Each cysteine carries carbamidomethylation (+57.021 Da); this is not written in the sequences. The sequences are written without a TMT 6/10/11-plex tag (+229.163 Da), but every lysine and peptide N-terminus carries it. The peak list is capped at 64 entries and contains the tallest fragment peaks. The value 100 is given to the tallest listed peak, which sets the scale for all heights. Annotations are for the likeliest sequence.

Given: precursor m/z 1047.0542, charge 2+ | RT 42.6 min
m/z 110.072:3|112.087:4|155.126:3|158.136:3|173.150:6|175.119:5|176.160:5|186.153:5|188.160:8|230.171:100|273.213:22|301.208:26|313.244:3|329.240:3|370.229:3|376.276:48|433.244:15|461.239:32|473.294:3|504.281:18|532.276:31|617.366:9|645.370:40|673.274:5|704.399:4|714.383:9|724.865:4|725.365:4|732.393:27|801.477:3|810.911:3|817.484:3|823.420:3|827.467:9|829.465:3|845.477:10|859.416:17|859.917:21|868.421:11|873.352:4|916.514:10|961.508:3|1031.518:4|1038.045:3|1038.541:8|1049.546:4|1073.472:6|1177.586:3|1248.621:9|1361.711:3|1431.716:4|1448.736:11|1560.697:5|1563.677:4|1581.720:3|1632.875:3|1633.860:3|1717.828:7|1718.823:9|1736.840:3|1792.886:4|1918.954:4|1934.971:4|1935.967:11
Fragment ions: 376.276 y1, 801.477 y5, 961.508 y6, 1177.586 y8, 1248.621 y9, 1361.711 y10, 1632.875 y13, 1792.886 y14, 301.208 b1, 461.239 b2, 532.276 b3, 732.393 b5, 845.477 b6, 916.514 b7, 724.865 b11^2+, 1717.828 b14, 859.416 b14^2+, 473.294 y2-18, 1031.518 y7-17, 714.383 b5-18, 827.467 b6-18, 273.213 a1, 433.244 a2, 504.281 a3, 704.399 a5, 817.484 a6, 1038.045 p-18^2+, 1038.541 p-17^2+, 112.087 immonium R-17, 230.171 intact tag, 725.365 b11^2+ 13C, 859.917 b14^2+ 13C, 1718.823 b14 13C
Top candidate: ACALSIAESCRPGDK
Assignment confidence: very strong, 99%
Calculated monoisotopic mass: 2092.0811 Da; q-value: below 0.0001; Protein: Succinate dehydrogenase [ubiquinone] flavoprotein subunit, mitochondrial (Sdha, Q8K2B3); Organism: Mus musculus

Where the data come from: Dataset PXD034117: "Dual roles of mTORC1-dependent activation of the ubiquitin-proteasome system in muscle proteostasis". organism=Mus musculus. Conditions of this sample: material: skeletal muscle. The sample was digested using trypsin. The instrument was Q Exactive HF.